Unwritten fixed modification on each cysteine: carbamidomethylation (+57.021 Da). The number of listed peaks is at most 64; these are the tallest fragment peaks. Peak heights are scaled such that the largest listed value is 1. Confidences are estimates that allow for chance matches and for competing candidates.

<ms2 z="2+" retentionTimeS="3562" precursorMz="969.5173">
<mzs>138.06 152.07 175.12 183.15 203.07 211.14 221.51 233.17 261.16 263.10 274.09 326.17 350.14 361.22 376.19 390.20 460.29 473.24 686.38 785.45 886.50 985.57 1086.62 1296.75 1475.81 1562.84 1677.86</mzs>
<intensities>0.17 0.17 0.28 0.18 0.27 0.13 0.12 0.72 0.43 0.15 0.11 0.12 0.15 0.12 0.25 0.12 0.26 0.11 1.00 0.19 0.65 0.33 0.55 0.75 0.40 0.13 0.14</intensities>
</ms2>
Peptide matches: none found
Neutral mass: 1937.020 Da

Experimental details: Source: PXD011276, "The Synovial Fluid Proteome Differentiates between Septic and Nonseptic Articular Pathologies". The sample was sourced from Equus caballus. The proteins were cleaved with trypsin. Data acquired on Q Exactive.